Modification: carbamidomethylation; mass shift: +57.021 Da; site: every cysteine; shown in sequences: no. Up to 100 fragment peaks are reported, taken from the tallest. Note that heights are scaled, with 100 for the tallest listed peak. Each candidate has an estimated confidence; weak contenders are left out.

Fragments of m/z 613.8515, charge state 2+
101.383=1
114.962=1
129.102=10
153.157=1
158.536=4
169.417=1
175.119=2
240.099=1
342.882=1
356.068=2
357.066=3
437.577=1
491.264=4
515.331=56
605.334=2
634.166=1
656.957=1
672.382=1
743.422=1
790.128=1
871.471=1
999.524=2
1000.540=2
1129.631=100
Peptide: KVQQAAQQAVR
Certainty: probable
Modifications: none
Elemental formula: C51H91N19O16
Theoretical neutral mass: 1225.6891 Da
Error: -0.5 ppm
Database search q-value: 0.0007
Source protein: Penicillin-binding protein 1A (mrcA, P02918)
Position in protein: 294-304
Species: Escherichia coli
Observed mass: 1225.688 Da
Stretches of unproven order: K1-V2, A6-V10
Fragment ions: 175.119 is y1+ | 605.334 is p-NH3++ | 672.382 is y6+ | 743.422 is y7+ | 871.471 is y8+ | 999.524 is y9+

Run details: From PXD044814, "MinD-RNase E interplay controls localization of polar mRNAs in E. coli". Sample species: Escherichia coli. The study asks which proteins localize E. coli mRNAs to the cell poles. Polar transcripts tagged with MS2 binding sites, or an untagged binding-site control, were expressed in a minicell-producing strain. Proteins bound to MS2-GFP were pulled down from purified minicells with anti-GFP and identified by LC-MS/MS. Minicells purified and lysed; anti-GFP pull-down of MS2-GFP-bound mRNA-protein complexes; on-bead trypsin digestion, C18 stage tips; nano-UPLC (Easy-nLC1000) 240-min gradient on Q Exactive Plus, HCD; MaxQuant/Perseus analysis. Sample details: strain: chi1488 (minicell-producing); material: minicells (cell poles); extract: anti-GFP pull-down of MS2-GFP-bound RNA, on-bead tryptic digest. Enzyme used for proteolysis: trypsin. Instrument of acquisition: Q Exactive Plus. Processing: isotope clusters collapsed and converted to charge 1; other peaks left as measured.